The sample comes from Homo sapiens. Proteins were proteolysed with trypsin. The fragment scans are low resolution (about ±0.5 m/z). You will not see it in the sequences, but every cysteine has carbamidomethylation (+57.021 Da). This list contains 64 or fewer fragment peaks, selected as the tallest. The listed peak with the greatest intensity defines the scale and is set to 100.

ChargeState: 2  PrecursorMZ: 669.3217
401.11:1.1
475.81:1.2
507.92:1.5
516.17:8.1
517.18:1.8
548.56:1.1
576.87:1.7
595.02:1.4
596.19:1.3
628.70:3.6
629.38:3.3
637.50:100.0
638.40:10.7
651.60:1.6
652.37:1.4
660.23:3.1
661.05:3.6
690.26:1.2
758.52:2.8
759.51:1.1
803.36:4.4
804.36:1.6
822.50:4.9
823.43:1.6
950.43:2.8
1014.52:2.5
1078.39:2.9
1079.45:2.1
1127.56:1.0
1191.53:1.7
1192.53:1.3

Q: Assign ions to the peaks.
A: {"822.50": "y7", "516.17": "b4", "690.26": "b6 +SS", "803.36": "b7 +L", "950.43": "b8 +M(ox)", "1078.39": "b9 +Q", "1191.53": "b10 +L", "660.23": "prec-H2O^2", "517.18": "b4 iso1", "823.43": "y7 iso1", "1079.45": "b9 iso1", "1192.53": "b10 iso1"}

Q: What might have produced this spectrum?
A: RDEDSSLM(ox)QLK - secure, 99%

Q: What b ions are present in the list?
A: b4, b6, b7, b8, b9 and b10.